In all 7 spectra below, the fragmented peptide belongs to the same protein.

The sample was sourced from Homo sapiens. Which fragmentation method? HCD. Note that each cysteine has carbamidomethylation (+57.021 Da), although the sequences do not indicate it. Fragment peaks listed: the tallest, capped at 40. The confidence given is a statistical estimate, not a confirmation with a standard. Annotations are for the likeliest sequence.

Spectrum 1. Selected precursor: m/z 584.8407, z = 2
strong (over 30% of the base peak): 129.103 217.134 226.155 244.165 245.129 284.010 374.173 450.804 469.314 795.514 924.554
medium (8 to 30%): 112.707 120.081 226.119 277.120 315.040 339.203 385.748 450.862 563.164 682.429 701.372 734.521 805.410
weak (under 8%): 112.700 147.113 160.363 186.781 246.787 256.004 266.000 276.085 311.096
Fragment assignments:
y1	147.113
y2	244.165
y4	469.314
y6	682.429
y7	795.514
y8	924.554
b2	245.129
b3	374.173
y1-H2O	129.103
y2-H2O	226.155
a2	217.134
int FE	277.120
immonium F	120.081
Putative peptide: PFEINVPKPK
How sure: 99%

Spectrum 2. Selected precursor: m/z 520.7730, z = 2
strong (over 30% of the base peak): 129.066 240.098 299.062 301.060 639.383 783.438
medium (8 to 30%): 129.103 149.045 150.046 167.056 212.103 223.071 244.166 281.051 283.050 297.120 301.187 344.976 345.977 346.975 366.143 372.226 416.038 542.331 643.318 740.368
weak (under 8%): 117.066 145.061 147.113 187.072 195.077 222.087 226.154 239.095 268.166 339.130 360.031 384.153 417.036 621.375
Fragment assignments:
y1	147.113
y2	244.166
y3	301.187
y4	372.226
y6	542.331
y7	639.383
y9	783.438
y1-H2O	129.103
y2-H2O	226.154
b2-H2O	240.098
b3-H2O	297.120
b4-H2O	384.153
int GS-CO	117.066
int AG	129.066
int GS	145.061
int PGL	268.166
Putative peptide: EQGSPGLAGPK
How sure: 99%

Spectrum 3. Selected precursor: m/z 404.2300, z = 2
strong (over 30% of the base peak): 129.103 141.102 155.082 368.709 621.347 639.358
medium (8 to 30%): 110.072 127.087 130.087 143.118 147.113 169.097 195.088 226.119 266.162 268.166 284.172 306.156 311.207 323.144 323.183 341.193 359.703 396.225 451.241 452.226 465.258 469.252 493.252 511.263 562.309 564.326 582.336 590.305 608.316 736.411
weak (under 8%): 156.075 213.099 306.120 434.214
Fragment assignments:
y1	147.113
y2	284.172
y3	341.193
y4	469.252
y5	582.336
y6	639.358
y7	736.411
y7^2+	368.709
b2	169.097
b3	226.119
y1-H2O	129.103
y1-NH3	130.087
y2-H2O	266.162
y3-H2O	323.183
y4-H2O	451.241
y4-NH3	452.226
a2	141.102
int PG-CO	127.087
int PG	155.082
int GH	195.088
int PGL	268.166
int QGH	323.144
int PGLQ	396.225
int PGLQGH	590.305
immonium H	110.072
Putative peptide: APGLQGHK
How sure: 90%

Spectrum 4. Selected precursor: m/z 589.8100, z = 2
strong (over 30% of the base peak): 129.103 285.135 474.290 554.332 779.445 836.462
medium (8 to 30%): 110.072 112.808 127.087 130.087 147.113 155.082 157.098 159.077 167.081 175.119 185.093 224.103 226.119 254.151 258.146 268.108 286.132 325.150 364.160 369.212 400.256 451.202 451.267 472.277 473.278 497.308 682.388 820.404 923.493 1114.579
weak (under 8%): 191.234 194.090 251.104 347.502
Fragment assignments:
y1	147.113
y4	400.256
y5	497.308
y6	554.332
y7	682.388
y8	779.445
y9	836.462
y10	923.493
b2	159.077
y1-H2O	129.103
y1-NH3	130.087
b4-H2O	325.150
int PGV	254.151
Putative peptide: TGPSGPQGPPGVK
How sure: 99%

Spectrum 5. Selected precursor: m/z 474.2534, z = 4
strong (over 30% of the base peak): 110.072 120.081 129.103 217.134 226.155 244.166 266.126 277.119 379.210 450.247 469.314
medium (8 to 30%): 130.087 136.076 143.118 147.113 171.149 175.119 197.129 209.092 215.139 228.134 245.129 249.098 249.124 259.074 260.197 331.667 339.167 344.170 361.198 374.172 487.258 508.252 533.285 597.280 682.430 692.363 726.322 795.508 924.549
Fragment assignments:
y1	147.113
y2	244.166
y4	469.314
y6	682.430
y7	795.508
y8	924.549
b2	266.126
b3	379.210
b4	450.247
b5	597.280
b6	726.322
y1-H2O	129.103
y1-NH3	130.087
y2-H2O	226.155
b2-NH3	249.098
b3-H2O	361.198
b5-CH4SO	533.285
int VP	197.129
int PF-CO	217.134
int IN	228.134
int PF	245.129
int FE-CO	249.124
int FE	277.119
int EPF	374.172
int PFEI	487.258
immonium H	110.072
immonium F	120.081
Putative peptide: HQIAM(+15.99)EPFEINVPKPK
How sure: 99%

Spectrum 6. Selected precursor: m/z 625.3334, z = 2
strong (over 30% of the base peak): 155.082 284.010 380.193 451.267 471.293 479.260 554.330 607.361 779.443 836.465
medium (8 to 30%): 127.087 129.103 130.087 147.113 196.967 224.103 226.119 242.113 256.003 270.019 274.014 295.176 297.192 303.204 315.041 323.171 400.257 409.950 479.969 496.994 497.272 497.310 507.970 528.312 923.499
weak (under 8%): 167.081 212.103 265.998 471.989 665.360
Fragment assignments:
y1	147.113
y3	303.204
y4	400.257
y5	497.310
y6	554.330
y8	779.443
y9	836.465
y10	923.499
y1-H2O	129.103
y1-NH3	130.087
y7-NH3	665.360
b2-H2O	155.082
b3-H2O	212.103
int GPS-H2O	224.103
int GPS	242.113
int PQGP	380.193
Putative peptide: ATGPSGPQGPPGVK
How sure: 99%

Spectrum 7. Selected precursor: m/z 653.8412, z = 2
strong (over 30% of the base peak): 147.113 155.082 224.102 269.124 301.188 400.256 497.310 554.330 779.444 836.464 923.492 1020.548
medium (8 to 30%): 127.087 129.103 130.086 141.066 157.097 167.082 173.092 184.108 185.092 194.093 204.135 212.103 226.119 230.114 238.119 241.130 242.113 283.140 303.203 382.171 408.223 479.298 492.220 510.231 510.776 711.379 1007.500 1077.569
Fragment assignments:
y1	147.113
y3	303.203
y4	400.256
y5	497.310
y6	554.330
y8	779.444
y9	836.464
y10	923.492
y11	1020.548
y11^2+	510.776
y12	1077.569
b3	230.114
y1-H2O	129.103
y1-NH3	130.086
b3-H2O	212.103
b4-H2O	269.124
b7-H2O	510.231
int GP-CO	127.087
int GP	155.082
int GV	157.097
int PS-H2O	167.082
int AT	173.092
int PS	185.092
int GPS-H2O	224.102
int PQ	226.119
int GPS	242.113
int GPQ	283.140
Putative peptide: GATGPSGPQGPPGVK
How sure: 99%

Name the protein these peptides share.
Macrophage receptor MARCO (MARCO, Q9UEW3).

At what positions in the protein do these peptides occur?
HQIAMEPFEINVPKPK (22-37), PFEINVPKPK (28-37), APGLQGHK (152-159), GATGPSGPQGPPGVK (187-201), ATGPSGPQGPPGVK (188-201), TGPSGPQGPPGVK (189-201), EQGSPGLAGPK (377-387).

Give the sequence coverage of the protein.
The peptides include 50 of the 520 residues of the protein (10%).